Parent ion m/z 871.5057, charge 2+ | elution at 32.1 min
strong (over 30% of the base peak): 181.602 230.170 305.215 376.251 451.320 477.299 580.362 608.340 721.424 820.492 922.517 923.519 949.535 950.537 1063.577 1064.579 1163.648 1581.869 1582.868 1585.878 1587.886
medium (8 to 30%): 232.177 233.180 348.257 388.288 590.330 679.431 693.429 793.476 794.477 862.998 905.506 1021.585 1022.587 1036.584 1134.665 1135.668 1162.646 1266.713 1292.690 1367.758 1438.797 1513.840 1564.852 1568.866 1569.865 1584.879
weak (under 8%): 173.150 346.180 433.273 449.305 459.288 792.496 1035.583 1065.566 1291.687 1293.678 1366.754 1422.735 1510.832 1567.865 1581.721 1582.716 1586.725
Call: [+304.2071]-ATMLVENVEK[+304.2071] (very high)
Modified residues: a TMTpro tag on the N-terminus and a TMTpro tag on K10
Formula: C64[13C]14H134N14[15N]4O23S
Share of listed intensity explained: 54%
Protein: Long-chain-fatty-acid--CoA ligase 5 (Acsl5, Q8JZR0)
Taxon: Mus musculus
Annotated peaks:
305.215  cleaved tag
346.180  internal TML
348.257  a1
376.251  b1
449.305  a2
451.320  y1
459.288  b2-H2O
477.299  b2
580.362  y2
590.330  b3-H2O
608.340  b3
679.431  y3
693.429  a4
721.424  b4
792.496  a5
793.476  y4
794.477  y4 M+1
820.492  b5
862.998  prec-NH3++
922.517  y5
949.535  b6
1021.585  y6
1022.587  y6 M+1
1035.583  a7
1063.577  b7
1134.665  y7
1162.646  b8
1291.687  b9
1366.754  y9

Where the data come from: Species: Mus musculus. The sample: multiplex: pooled TMTpro-16plex channels of mixed experimental conditions. Proteolysis was carried out with trypsin. Fragmentation by HCD; spectra measured on Orbitrap Eclipse.